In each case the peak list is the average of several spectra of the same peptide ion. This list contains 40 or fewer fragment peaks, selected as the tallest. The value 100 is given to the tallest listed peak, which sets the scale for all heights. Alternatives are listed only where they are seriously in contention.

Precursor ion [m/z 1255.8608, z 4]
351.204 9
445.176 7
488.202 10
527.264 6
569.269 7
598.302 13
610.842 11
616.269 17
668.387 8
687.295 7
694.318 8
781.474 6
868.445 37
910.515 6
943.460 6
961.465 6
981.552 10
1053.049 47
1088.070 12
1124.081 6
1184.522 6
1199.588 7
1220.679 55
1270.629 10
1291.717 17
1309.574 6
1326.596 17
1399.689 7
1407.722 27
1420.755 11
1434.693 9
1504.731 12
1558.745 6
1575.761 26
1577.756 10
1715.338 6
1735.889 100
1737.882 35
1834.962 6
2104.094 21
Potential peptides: {"AAPAASFPVMQQAYAAPMM(ox)QQPAQSNAAAPATVPSMEAPAAAEISGHIVR": 0.50, "AAPAASFPVMQQAYAAPM(ox)MQQPAQSNAAAPATVPSMEAPAAAEISGHIVR": 0.40}
Explained peaks under the best match: 1735.889 -> y17 | 1220.679 -> y12 | 868.445 -> y17 2+ | 1407.722 -> y29 2+ | 1575.761 -> b16 | 2104.094 -> y21 | 1291.717 -> y13 | 598.302 -> b7-H2O | 1088.070 -> y22 2+ | 1504.731 -> b15 | 1420.755 -> y14 | 610.842 -> y12 2+ | 1270.629 -> b13 | 981.552 -> y9 | 668.387 -> y6 | 445.176 -> int. PSME | 569.269 -> int. PAQSNA | 1199.588 -> b12 | 1558.745 -> b16-NH3 | 910.515 -> y8 | 781.474 -> y7 | 1834.962 -> y18

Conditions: The sample comes from Escherichia coli. The peptide ions were fragmented by HCD.